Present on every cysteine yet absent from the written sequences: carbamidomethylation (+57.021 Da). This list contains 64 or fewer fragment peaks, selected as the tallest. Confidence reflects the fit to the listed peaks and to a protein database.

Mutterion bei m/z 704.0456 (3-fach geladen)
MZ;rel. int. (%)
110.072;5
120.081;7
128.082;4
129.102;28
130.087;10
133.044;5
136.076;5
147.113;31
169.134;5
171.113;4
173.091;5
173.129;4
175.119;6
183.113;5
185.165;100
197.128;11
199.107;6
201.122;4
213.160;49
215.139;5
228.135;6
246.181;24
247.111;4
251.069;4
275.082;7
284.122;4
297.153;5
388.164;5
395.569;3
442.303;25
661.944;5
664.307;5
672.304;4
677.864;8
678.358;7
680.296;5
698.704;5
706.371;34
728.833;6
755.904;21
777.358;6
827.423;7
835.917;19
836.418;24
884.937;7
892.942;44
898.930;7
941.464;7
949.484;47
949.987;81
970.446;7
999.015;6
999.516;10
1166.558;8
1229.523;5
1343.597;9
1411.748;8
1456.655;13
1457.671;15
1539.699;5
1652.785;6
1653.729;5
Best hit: LVLNCVGPYRFYGEPVVK
Probability: 99%
Modified residues: only the fixed ones
Chemical formula: C99H152N24O25S
Theoretical neutral mass: 2109.1081 Da
Error: +3.2 ppm
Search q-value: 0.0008
Source protein: Saccharopine dehydrogenase-like oxidoreductase (Sccpdh, Q8R127)
Position in protein: 94-111
Organism: Mus musculus
Observed mass: 2109.115 Da
Peak annotations:
120.081 immonium F
129.102 y_1-H2O
130.087 y_1-NH3
133.044 immonium C(cam)
136.076 immonium Y
147.113 y_1
169.134 int. PV-CO
173.129 y_3^2
185.165 a_2
197.128 int. PV
213.160 b_2
228.135 int. LN
246.181 y_2
275.082 int. NC
284.122 int. GEP
388.164 int. LNC
442.303 y_4
677.864 y_11^2
706.371 y_12^2
755.904 y_13^2
835.917 y_14^2
836.418 y_14^2 isotope
892.942 y_15^2
949.484 y_16^2
949.987 y_16^2 isotope
999.015 y_17^2
999.516 y_17^2 isotope
1411.748 y_12

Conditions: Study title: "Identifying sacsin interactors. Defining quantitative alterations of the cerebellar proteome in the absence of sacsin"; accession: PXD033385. The study's record names Homo sapiens and Mus musculus. The sample: strain: C57BL/6; material: cerebellum; genotype: Sacs knockout; extract: whole tissue lysate (8 M urea); method: Orbitrap Exploris 480. Proteins were digested with trypsin. Fragmentation was done with HCD.